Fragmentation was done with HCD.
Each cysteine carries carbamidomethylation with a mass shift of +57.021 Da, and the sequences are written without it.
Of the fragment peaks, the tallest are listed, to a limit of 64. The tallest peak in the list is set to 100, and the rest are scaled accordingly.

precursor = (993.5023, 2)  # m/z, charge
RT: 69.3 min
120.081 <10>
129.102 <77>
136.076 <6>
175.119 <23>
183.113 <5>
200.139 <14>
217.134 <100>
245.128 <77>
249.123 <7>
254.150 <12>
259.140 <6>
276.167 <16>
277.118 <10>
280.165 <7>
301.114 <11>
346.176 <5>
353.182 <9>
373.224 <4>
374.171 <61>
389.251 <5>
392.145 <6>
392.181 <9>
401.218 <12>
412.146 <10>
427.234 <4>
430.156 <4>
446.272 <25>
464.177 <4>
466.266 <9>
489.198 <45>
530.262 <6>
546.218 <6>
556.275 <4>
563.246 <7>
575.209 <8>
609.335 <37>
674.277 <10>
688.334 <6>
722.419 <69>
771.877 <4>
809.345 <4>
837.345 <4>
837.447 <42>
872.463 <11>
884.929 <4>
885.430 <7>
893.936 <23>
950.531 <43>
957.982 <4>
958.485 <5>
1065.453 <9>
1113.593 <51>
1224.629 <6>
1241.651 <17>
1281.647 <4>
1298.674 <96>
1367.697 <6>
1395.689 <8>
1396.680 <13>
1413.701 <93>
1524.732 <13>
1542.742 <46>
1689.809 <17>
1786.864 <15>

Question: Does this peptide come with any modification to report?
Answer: Yes (deamidation on N6).

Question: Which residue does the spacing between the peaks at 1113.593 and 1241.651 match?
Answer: It works out to 128.058, which fits glutamine (Q) (residue mass 128.059).

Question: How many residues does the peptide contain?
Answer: 17 residues.

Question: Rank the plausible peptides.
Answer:
1. AKPFEN[+0.9840]GQYLDIYGITR | 0.99

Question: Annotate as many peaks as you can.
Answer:
120.081  imm F
136.076  imm Y
175.119  y(1)
183.113  b(2)-NH3
200.139  b(2)
217.134  int(PF-CO)
245.128  int(PF)
249.123  int(FE-CO)
259.140  y(2)-NH3
276.167  y(2)
277.118  int(FE)
280.165  b(3)-NH3
301.114  int(N[+0.9840]GQ)
373.224  int(KPF)
374.171  int(PFE)
389.251  y(3)
392.145  int(FEN[+0.9840])
392.181  int(YLD)
427.234  b(4)-NH3
430.156  int(EN[+0.9840]GQ)
446.272  y(4)
464.177  int(N[+0.9840]GQY)
489.198  int(PFEN[+0.9840])
546.218  int(PFEN[+0.9840]G)
556.275  b(5)-NH3
609.335  y(5)
674.277  int(PFEN[+0.9840]GQ)
688.334  b(6)
722.419  y(6)
771.877  y(13)++
837.447  y(7)
884.929  y(15)-H2O++
885.430  y(15)-NH3++
893.936  y(15)++
950.531  y(8)
957.982  y(16)++
958.485  y(16)++ isotope
1113.593  y(9)
1224.629  y(10)-NH3
1241.651  y(10)
1281.647  y(11)-NH3
1298.674  y(11)
1395.689  y(12)-H2O
1396.680  y(12)-NH3
1413.701  y(12)
1524.732  y(13)-H2O
1542.742  y(13)
1689.809  y(14)
1786.864  y(15)

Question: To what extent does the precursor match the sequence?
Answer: The expected m/z is 993.5020, making the error +0.3 ppm.